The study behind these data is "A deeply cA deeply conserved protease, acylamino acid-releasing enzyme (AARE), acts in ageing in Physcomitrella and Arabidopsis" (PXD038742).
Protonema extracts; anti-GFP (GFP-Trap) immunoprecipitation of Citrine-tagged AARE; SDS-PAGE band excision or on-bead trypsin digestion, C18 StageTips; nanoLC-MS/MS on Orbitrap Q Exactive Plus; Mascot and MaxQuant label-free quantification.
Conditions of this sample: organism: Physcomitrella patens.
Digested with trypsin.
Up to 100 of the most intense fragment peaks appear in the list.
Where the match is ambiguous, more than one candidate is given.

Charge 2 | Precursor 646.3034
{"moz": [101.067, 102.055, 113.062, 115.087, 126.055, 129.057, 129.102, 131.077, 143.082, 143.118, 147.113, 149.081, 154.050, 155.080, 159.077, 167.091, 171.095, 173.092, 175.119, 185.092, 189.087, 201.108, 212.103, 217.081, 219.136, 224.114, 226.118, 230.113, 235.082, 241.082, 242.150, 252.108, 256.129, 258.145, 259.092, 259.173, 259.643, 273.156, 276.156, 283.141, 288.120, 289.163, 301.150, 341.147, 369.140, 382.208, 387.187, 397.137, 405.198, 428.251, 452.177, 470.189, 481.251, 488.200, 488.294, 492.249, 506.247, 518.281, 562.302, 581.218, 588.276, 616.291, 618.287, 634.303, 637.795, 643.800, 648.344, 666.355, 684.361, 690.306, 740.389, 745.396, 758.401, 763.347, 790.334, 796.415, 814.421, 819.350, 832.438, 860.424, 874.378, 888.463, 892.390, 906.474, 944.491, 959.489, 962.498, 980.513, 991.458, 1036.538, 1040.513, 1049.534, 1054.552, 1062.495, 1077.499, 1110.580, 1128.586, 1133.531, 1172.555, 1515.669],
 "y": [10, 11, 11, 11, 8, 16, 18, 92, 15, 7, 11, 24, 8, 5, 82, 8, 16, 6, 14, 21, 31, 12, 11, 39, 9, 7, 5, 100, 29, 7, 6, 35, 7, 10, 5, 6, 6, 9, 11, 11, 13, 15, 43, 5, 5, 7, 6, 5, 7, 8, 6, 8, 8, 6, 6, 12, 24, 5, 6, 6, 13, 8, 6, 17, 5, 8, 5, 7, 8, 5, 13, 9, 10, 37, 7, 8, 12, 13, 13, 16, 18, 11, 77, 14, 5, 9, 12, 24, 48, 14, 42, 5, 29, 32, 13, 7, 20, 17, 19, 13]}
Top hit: SAAAVEEQTEEK - 99%
Modifications: none; Elemental formula: C52H86N14O24; Specificity: one end was not made by the enzyme; Residues the ladder does not order: S1-A2
Assignments: 102.055 is imm(E), 129.102 is y1-H2O, 147.113 is y1, 159.077 is b2, 212.103 is b3-H2O, 230.113 is b3, 242.150 is int(AAV), 258.145 is y2-H2O, 273.156 is a4, 276.156 is y2, 283.141 is b4-H2O, 301.150 is b4, 382.208 is b5-H2O, 387.187 is y3-H2O, 405.198 is y3, 488.200 is int(EEQT), 506.247 is y4, 616.291 is y5-H2O, 634.303 is y5, 637.795 is p-NH3++, 763.347 is y6, 874.378 is y7-H2O, 892.390 is y7, 991.458 is y8, 1062.495 is y9, 1133.531 is y10